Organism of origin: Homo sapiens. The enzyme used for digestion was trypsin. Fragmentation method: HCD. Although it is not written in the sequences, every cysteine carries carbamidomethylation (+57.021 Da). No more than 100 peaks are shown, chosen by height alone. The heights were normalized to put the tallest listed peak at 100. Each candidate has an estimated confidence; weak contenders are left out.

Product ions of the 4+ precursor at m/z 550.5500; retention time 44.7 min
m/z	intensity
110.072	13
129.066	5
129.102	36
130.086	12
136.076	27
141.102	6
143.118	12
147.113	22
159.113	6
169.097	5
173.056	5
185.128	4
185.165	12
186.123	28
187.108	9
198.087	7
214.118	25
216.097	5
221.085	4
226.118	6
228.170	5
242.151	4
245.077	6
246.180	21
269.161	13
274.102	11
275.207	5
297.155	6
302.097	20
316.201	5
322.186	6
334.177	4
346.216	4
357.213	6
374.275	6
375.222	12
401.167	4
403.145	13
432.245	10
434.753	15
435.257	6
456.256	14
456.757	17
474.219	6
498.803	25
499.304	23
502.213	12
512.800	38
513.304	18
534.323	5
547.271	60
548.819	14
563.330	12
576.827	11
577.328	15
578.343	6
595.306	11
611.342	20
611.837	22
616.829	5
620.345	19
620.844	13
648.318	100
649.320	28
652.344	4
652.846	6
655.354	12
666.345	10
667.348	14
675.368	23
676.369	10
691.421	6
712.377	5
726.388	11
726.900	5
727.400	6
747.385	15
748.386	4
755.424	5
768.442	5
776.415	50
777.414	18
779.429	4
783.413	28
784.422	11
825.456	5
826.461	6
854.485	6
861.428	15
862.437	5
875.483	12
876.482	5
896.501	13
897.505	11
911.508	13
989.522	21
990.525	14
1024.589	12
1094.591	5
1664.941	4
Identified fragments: 147.113 (y1 +K); 246.180 (y2 +V); 375.222 (y3 +E); 547.271 (y5 +GD); 648.318 (y6 +T); 747.385 (y7 +V); 861.428 (y8 +N); 667.348 (y20^3+); 578.343 (b6); 691.421 (b7 +L); 346.216 (b7^2+); 854.485 (b8 +Y); 911.508 (b9 +G); 456.256 (b9^2+); 1024.589 (b10 +I); 512.800 (b10^2+); 576.827 (b12^2+ +AG); 620.345 (b13^2+ +S); 726.900 (b15^2+ +VN); 129.102 (y1-H2O); 130.086 (y1-NH3); 228.170 (y2-H2O); 357.213 (y3-H2O); 611.342 (b13-H2O^2+); 611.837 (b13-NH3^2+); 129.066 (internal-AG); 159.113 (internal-SV-CO); 169.097 (internal-SV-H2O); 173.056 (internal-GD); 185.128 (internal-LA); 186.123 (internal-VN-CO); 187.108 (internal-SV); 198.087 (internal-AGS-H2O); 214.118 (internal-VN); 216.097 (internal-AGS); 242.151 (internal-AGL); 245.077 (internal-DE); 274.102 (internal-TGD); 302.097 (internal-GDE); 322.186 (internal-LAH); 334.177 (internal-LYG); 401.167 (internal-GDEV); 403.145 (internal-TGDE); 110.072 (immonium H); 136.076 (immonium Y); 513.304 (b10^2+ isotope); 577.328 (b12^2+ isotope); 620.844 (b13^2+ isotope); 649.320 (y6 isotope); 727.400 (b15^2+ isotope); 748.386 (y7 isotope); 862.437 (y8 isotope)
Interpretation: KAGLAHLYGIAGSVNVTGDEVK (very likely, 90%)
Chemical formula: C97H159N27O31 | Theoretical neutral mass: 2198.1695 Da | Precursor mass error: +0.6 ppm | Intensity explained: 60% | Bond coverage: 15 of 21 | Measured neutral mass: 2198.171 Da | Order not fixed by the main ion series: K1-A2, G3-H6, A11-G12, G18-D19